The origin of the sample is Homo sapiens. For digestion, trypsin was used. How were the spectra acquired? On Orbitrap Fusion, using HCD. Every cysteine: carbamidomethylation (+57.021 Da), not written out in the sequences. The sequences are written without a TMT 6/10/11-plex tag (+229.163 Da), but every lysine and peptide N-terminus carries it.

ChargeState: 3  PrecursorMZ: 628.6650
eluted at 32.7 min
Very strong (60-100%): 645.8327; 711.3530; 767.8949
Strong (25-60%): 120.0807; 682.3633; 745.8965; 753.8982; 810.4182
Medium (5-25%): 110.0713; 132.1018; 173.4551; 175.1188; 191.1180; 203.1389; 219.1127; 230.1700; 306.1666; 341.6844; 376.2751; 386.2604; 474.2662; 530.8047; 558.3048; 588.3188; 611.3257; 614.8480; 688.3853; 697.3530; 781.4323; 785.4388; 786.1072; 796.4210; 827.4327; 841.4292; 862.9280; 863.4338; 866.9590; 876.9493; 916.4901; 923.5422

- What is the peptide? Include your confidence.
  TQEKDDDMLFAL
Certainty: 0.99

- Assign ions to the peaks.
  120.08 (imm(F)); 132.10 (y1); 191.12 (int FA-CO); 203.14 (y2); 219.11 (int FA); 230.17 (whole tag); 530.80 (b5^2+); 588.32 (b3); 645.83 (b7^2+); 711.35 (b8^2+); 767.89 (b9^2+); 841.43 (b10^2+); 876.95 (b11^2+)

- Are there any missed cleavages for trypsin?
  1 altogether: after K4.

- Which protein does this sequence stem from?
  Target of Myb1 membrane trafficking protein (TOM1, O60784), residues 481 to 492.